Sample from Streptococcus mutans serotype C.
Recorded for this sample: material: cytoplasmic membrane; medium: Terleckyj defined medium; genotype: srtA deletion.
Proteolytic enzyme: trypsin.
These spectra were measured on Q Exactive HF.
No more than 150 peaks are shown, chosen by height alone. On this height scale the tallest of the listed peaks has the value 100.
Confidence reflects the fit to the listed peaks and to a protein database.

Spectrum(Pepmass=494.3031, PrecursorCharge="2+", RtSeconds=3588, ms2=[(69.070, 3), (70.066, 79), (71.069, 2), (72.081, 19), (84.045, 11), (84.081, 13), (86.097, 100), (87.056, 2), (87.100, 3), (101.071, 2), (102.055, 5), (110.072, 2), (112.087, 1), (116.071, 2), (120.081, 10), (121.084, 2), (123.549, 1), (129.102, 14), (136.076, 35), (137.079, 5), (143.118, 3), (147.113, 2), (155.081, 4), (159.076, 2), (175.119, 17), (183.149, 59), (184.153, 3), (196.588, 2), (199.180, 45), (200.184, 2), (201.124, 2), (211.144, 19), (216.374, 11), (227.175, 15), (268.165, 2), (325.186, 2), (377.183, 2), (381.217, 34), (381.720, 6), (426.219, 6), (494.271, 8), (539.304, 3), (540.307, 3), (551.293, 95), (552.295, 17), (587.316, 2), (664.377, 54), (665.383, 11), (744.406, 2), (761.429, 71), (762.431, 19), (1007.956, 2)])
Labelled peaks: 175.119 y1 +R, 551.293 y5, 664.377 y6 +L, 761.429 y7 +P, 381.217 y7 2+, 227.175 b2 +IL, 744.406 y7-NH3, 199.180 a2, 183.149 int LP-CO, 211.144 int LP, 268.165 int PLG, 325.186 int PLGG, 377.183 int GGYV, 587.316 int PLGGYV, 70.066 imm(P), 72.081 imm(V), 86.097 imm(L/I), 112.087 imm(R-NH3), 136.076 imm(Y), 71.069 imm(P) isotope, 87.100 imm(L/I) isotope, 137.079 imm(Y) isotope, 184.153 int LP-CO isotope, 200.184 a2 isotope, 381.720 y7 2+ isotope, 552.295 y5 isotope, 665.383 y6 isotope, 762.431 y7 isotope
Candidate: ILPLGGYVR, confident
Molecular formula: C47H78N12O11 | Calculated mass: 986.5913 Da | Precursor mass error: +0.3 ppm | Intensity explained: 87% | Protein match: RIP metalloprotease (IGS65_009450, A0AAX1K2A9) | Residues: 59-67 | Neutral mass: 986.592 Da | Order not shown by the fragments: G5-V8